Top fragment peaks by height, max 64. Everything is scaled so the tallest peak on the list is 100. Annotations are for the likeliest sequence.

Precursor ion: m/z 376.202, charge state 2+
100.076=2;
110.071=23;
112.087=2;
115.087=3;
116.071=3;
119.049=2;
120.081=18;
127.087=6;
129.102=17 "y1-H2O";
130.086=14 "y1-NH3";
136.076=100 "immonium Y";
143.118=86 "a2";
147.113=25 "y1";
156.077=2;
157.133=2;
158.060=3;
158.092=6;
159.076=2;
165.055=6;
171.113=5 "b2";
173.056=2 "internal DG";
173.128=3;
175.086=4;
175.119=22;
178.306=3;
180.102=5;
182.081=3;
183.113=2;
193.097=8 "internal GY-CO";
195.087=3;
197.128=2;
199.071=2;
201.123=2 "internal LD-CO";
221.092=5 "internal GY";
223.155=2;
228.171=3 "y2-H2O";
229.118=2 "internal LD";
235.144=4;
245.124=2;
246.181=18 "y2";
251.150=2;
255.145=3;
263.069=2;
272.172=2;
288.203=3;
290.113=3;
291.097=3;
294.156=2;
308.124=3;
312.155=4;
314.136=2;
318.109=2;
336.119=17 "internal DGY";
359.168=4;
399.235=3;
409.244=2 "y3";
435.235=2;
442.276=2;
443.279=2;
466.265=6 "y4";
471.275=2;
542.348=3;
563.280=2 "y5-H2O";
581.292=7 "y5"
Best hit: GLDGYVK (confidence 0.98)
Mods: none
Elemental formula: C34H54N8O11
Explained intensity: 64%
Cleavages seen: 5 of 6
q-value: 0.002
Taxon: Scylla paramamosain
Precursor neutral mass: 750.389 Da
Specificity: one end was not made by the enzyme

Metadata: Sample organism: Scylla paramamosain. Enzyme: trypsin. Spectra were acquired by HCD fragmentation; the instrument was Orbitrap Fusion Lumos.